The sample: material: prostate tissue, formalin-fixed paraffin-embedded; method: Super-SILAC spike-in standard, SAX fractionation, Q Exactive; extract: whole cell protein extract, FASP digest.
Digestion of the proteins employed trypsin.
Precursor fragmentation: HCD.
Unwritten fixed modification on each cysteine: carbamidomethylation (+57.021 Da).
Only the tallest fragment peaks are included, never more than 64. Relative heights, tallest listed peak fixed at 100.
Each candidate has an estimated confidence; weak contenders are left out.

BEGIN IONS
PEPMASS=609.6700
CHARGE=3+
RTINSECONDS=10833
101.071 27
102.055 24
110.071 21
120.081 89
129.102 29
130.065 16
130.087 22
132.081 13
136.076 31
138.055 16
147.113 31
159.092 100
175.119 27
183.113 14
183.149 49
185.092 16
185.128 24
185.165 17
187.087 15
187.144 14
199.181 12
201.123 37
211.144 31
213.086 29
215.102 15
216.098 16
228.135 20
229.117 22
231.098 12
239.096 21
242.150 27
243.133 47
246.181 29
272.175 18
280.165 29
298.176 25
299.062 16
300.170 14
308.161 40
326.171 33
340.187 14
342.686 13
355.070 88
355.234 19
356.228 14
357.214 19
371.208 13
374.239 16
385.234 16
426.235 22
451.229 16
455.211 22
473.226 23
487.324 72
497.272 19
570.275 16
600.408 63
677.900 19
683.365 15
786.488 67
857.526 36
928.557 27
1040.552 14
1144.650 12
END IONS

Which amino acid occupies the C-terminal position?
Lysine (K).

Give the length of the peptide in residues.
Residue count: 16.

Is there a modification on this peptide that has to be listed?
Yes, it carries deamidation on Q8.

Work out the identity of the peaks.
147.113 y1, 246.181 y2, 374.239 y3, 487.324 y4, 600.408 y5, 786.488 y6, 857.526 y7, 928.557 y8, 1144.650 y10, 677.900 y12^2+, 231.098 b2, 473.226 b4, 570.275 b5, 683.365 b6, 129.102 y1-H2O, 130.087 y1-NH3, 356.228 y3-H2O, 357.214 y3-NH3, 385.234 y6-NH3^2+, 213.086 b2-H2O, 326.171 b3-H2O, 455.211 b4-H2O, 102.055 a1, 183.113 internal-LS-H2O, 183.149 internal-PL-CO, 201.123 internal-LS, 211.144 internal-PL, 228.135 internal-QV, 242.150 internal-LQ, 243.133 internal-LE, 272.175 internal-WL-CO, 280.165 internal-PLS-H2O, 298.176 internal-PLS, 300.170 internal-WL, 340.187 internal-LEP, 355.234 internal-LLQ, 371.208 internal-AWL, 101.071 imm(Q), 159.092 imm(W)

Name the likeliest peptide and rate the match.
ETLEPLSQ(deam)AAWLLQVK
Chance of being right: 95%